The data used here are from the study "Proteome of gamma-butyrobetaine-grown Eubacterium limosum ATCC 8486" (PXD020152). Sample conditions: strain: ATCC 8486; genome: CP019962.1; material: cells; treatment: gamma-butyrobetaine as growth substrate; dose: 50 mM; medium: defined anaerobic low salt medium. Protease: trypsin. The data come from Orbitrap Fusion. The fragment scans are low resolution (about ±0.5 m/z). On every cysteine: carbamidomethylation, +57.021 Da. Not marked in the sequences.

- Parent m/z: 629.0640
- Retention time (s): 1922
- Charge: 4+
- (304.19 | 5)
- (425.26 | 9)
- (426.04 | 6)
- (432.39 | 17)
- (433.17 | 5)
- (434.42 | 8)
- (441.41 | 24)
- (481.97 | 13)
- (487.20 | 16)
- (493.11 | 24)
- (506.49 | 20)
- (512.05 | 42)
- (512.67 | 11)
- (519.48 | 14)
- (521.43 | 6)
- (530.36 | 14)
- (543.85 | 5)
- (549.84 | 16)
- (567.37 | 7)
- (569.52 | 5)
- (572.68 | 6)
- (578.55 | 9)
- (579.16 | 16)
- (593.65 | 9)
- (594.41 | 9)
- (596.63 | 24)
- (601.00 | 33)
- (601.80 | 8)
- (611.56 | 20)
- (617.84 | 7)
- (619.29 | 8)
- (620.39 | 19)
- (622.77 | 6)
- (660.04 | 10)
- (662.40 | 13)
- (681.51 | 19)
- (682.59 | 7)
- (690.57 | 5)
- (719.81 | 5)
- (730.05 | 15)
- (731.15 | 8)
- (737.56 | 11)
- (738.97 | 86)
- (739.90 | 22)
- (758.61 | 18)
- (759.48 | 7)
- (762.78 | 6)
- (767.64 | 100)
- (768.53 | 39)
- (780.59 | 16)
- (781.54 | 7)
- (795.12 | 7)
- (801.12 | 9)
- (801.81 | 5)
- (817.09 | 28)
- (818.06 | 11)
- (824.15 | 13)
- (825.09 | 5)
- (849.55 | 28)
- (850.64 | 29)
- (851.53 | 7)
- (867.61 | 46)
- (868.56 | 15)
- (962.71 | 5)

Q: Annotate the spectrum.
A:
767.64 y13++
738.97 y12++
867.61 b8 or y15++
512.05 y13+++
849.55 b8-H2O
817.09 b15++
441.41 y7++
681.51 b6
780.59 b7
530.36 y4
824.15 y14++
662.40 b18+++
801.12 y21+++
567.37 y9++
682.59 b6 isotope
781.54 b7 isotope
690.57 y11++
304.19 y2
962.71 b9-H2O

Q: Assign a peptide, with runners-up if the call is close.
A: LPELDIVSIGPDMHDIHTPEER
Assignment confidence: near certain

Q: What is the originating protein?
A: Aminoacyl-histidine dipeptidase (PTZ04_20355, A0ABT5UUK6), residues 442 to 463 (not unique: other genes encoding it, 1).

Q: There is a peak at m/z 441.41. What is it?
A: The ion at m/z 441.41 is y7++, corresponding to the last 7 residues (IHTPEER), charge 2+.

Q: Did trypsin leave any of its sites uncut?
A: No missed cleavages.